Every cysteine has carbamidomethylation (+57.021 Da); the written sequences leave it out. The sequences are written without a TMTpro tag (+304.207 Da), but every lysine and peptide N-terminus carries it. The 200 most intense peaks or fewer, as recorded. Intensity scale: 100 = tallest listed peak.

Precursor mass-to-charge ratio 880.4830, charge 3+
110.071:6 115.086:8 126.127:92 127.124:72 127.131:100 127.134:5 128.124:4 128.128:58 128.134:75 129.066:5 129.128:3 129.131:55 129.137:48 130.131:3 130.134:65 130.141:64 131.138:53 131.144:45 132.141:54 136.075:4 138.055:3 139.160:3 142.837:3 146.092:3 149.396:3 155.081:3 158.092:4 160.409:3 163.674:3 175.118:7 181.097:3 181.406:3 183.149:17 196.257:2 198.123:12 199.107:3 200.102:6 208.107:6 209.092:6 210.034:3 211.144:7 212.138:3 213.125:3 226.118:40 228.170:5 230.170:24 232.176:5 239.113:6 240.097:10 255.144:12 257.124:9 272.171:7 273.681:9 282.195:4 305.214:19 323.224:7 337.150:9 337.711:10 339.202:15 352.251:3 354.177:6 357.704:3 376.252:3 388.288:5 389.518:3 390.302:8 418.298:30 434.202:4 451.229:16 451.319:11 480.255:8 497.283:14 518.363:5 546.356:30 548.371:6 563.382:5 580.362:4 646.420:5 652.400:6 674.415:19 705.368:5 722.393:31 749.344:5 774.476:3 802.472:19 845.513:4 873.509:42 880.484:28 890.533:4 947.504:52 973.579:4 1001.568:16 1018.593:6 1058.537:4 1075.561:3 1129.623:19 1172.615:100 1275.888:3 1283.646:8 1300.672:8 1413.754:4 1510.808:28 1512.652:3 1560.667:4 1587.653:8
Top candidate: LQQQAQQPLQPQPQPQPQPR
ID confidence: very strong, 99%
Other contenders: none
Mods: only the fixed ones | Precursor error: +0.3 ppm | Bond coverage: 16 of 19
Peak assignments: 175.118 y1, 272.171 y2, 497.283 y4, 722.393 y6, 947.504 y8, 1075.561 y9, 1172.615 y10, 1300.672 y11, 1413.754 y12, 1510.808 y13, 418.298 b1, 546.356 b2, 674.415 b3, 802.472 b4, 873.509 b5, 1001.568 b6, 1129.623 b7, 158.092 y1-NH3, 255.144 y2-NH3, 480.255 y4-NH3, 705.368 y6-NH3, 1058.537 y9-NH3, 1283.646 y11-NH3, 390.302 a1, 518.363 a2, 646.420 a3, 774.476 a4, 845.513 a5, 973.579 a6, 880.484 precursor(3+), 183.149 int PL-CO, 198.123 int QP-CO, 200.102 int QA, 211.144 int PL, 226.118 int QP, 257.124 int QQ, 339.202 int QPL, 354.177 int QQP, 451.229 int QPQP, 305.214 intact tag, 126.127 tag reporter, 127.124 tag reporter, 127.131 tag reporter, 127.134 tag reporter, 128.124 tag reporter, 128.128 tag reporter, 128.134 tag reporter, 129.128 tag reporter, 129.131 tag reporter, 129.137 tag reporter, 130.131 tag reporter, 130.134 tag reporter, 130.141 tag reporter, 131.138 tag reporter, 131.144 tag reporter, 132.141 tag reporter

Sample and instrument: This sample is of Mus musculus origin. Experimental condition: material: chondrocytes; extract: total protein (unenriched); fraction: 01. Enzyme: trypsin. MS used: Orbitrap Fusion Lumos.